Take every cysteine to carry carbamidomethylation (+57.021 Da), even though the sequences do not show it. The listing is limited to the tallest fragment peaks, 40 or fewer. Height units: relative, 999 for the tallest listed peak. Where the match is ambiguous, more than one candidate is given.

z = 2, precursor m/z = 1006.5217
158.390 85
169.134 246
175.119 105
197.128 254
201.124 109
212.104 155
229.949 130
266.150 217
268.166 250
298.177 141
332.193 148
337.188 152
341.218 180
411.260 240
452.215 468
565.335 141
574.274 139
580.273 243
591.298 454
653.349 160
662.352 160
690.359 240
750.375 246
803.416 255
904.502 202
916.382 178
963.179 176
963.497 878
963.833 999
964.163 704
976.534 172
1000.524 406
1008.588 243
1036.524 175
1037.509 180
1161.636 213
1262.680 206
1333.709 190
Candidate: PPAADQVATGTVTIVCVANK
Reliability: 99%
Calculated mass: 2011.0408 Da
Error: -6.0 ppm
Explained intensity: 32%
Cleavages seen: 11 of 19
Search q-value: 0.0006
Termini: one end was not made by the enzyme
Explained peaks: 332.193 -> y3; 591.298 -> y5; 690.359 -> y6; 904.502 -> y8; 1161.636 -> y11; 1262.680 -> y12; 1333.709 -> y13; 266.150 -> b3; 337.188 -> b4; 452.215 -> b5; 580.273 -> b6; 750.375 -> b8; 574.274 -> y5-NH3

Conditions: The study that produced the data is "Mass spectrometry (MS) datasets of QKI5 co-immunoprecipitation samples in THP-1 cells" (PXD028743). The sample material stems from Homo sapiens. Sample details: strain: THP-1; material: nuclear lysate; treatment: IgG control immunoprecipitation. The protease here was trypsin. Instrument = Q Exactive; fragmentation = HCD.